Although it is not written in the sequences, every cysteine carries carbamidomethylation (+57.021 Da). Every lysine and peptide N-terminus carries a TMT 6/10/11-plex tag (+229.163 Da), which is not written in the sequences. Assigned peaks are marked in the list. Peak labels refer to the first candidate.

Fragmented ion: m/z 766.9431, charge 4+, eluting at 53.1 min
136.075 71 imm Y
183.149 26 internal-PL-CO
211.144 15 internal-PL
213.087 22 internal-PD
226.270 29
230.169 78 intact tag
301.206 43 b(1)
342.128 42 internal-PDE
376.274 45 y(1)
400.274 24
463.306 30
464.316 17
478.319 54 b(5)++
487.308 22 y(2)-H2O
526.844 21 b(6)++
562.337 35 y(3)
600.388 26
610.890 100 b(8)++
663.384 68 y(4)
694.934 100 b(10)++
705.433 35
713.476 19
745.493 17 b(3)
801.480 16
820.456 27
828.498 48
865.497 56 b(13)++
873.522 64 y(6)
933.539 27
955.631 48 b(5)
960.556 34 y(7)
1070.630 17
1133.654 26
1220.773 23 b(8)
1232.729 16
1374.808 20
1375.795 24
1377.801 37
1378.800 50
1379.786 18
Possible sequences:
  ASKPLPPAPAPDEYLVSPITGEK	99%
Elemental formula: C133[13C]12H233N28[15N]3O40
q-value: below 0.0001
Stretches of unproven order: S2-K3, P4-L5, P7-A8, P9-A10, P11-E13, Y14-V16, P18-I19, G21-E22

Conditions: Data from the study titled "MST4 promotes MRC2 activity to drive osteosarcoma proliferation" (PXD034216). Organism of origin: Homo sapiens. The peptides result from digestion with trypsin. Fragmentation was carried out by HCD, with Orbitrap Fusion as the instrument.